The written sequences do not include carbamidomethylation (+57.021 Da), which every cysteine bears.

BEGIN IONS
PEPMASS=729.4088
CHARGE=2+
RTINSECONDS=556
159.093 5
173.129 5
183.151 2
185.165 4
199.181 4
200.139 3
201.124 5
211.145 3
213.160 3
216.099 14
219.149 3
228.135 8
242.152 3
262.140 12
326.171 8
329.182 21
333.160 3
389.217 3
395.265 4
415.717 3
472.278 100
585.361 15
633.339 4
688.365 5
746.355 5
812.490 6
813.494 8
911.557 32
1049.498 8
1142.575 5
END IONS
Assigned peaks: {"b2 +SI": 201.124, "b5 +VTA": 472.278, "b6 +I": 585.361, "b12-18(2+)": 633.339, "a2": 173.129, "internal IV-28": 185.165, "internal IV": 213.160}
Top candidate: SIVTAIDQAERVR (unlikely)

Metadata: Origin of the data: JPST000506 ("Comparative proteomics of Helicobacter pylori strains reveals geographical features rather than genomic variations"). Experimental condition: organism: Helicobacter pylori. Enzyme used for proteolysis: trypsin.